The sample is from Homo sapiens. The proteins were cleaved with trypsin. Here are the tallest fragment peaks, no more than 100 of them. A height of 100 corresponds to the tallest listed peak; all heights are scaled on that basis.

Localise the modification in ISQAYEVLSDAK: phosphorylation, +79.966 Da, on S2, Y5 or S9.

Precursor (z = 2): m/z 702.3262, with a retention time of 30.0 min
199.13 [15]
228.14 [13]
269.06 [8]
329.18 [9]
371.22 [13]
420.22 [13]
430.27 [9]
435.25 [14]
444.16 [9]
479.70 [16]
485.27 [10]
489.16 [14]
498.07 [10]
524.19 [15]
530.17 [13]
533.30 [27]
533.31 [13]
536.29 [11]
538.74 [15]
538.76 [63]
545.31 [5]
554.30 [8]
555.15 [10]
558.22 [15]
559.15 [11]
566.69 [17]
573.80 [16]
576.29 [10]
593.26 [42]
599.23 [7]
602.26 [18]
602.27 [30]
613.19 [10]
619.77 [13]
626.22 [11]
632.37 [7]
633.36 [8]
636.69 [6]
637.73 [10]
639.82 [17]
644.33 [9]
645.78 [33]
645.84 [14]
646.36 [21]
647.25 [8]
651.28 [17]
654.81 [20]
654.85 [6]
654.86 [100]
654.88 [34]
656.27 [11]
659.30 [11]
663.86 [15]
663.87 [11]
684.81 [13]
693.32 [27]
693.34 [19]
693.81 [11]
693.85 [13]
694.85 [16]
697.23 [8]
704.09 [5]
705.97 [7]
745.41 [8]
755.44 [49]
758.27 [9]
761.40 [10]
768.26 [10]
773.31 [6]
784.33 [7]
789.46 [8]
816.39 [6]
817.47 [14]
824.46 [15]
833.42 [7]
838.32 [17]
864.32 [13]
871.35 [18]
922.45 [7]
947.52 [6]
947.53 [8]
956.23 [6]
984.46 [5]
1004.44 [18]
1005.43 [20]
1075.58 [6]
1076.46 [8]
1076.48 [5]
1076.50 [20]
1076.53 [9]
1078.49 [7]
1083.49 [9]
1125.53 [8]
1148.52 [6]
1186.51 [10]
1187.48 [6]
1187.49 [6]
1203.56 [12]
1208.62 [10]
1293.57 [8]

site: Y5 | peptide: ISQAY(ph)EVLSDAK. There is a fit between b3 at 329.18, y10++ at 602.27 and y8 at 1004.44 and Y5, and none between b3 at 329.18, y10++ at 602.27 and y8 at 1004.44 and S2. y5 at 533.30, y7 at 761.40 and b7 at 871.35 will fit Y5 but will not fit S9.

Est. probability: 99%
Peak annotations: 329.18 b3 | 533.30 y5 | 593.26 y10-H2O++ | 602.27 y10++ | 626.22 b5-NH3 | 632.37 y6 | 645.78 y11++ | 693.32 parent-H2O++ | 693.81 parent-NH3++ | 761.40 y7 | 871.35 b7 | 984.46 b8 | 1004.44 y8 | 1005.43 y8 isotope | 1186.51 b10